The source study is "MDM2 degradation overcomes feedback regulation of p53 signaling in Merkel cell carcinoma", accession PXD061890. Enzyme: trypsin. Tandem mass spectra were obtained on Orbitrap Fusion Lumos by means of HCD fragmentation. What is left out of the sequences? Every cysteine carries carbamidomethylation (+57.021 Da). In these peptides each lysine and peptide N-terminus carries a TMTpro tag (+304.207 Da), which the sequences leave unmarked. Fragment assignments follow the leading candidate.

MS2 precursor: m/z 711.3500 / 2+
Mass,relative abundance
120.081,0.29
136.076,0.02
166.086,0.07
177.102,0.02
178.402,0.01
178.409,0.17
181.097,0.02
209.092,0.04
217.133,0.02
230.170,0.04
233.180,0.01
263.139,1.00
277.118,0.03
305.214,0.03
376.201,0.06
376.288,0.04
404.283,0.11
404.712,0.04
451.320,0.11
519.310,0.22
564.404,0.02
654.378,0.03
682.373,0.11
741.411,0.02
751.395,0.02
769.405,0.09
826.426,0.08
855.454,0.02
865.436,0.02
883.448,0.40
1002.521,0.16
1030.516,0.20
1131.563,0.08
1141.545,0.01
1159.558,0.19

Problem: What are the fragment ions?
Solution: y1+ +F = 166.086, y2+ +P = 263.139, b1+ +V = 404.283, b2+ +D = 519.310, b3+ +Y = 682.373, b4+ +S = 769.405, b5+ +G = 826.426, b6+ +G = 883.448, b7+ +F = 1030.516, b8+ +E = 1159.558, b4-H2O+ = 751.395, b6-H2O+ = 865.436, b8-H2O+ = 1141.545, a1+ = 376.288, a3+ = 654.378, a4+ = 741.411, a6+ = 855.454, a7+ = 1002.521, a8+ = 1131.563, FE internal = 277.118, immonium F = 120.081, immonium Y = 136.076, whole tag = 305.214

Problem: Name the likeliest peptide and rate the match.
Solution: VDYSGGFEPF (prob. 0.99)

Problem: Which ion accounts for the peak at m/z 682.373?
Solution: Identity of m/z 682.373: b3+ - the first 3 residues (VDY), charge 1+.

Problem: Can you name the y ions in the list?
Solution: y1 and y2.

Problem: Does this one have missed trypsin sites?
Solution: Zero missed sites.